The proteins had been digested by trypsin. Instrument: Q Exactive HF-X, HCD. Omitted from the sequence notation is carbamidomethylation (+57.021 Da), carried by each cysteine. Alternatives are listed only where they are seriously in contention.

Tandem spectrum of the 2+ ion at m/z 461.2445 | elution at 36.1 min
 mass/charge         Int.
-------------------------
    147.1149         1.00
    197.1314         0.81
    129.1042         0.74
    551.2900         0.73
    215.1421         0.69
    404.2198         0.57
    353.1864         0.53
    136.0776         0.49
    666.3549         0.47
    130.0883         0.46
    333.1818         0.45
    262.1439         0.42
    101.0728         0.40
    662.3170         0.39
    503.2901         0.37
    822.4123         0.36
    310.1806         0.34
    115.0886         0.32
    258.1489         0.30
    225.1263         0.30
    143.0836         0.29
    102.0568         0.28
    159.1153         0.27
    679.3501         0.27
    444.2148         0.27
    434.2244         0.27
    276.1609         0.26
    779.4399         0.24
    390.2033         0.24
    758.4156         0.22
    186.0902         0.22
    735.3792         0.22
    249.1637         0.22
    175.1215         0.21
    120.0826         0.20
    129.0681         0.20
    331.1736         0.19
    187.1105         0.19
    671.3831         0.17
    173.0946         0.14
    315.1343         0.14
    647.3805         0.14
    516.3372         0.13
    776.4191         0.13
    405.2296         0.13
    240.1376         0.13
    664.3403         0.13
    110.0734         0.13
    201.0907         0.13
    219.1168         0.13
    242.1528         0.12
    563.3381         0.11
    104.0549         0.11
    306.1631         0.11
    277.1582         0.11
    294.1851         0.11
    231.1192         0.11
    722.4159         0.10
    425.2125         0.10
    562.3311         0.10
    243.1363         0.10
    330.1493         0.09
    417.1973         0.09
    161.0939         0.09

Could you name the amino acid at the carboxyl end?
Lysine [K].

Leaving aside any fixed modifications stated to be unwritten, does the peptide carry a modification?
No, none.

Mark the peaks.
imm Q (101.0728); a1 (102.0568); imm F (120.0826); y1-H2O (129.1042); y1-NH3 (130.0883); y1 (147.1149); a2 (215.1421); b2-H2O (225.1263); b2 (243.1363); y2 (262.1439); y6-H2O++ (331.1736); y3 (333.1818); b3-H2O (353.1864); y4 (404.2198); y5 (551.2900); y6 (679.3501)

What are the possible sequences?
ELQFAADK - secure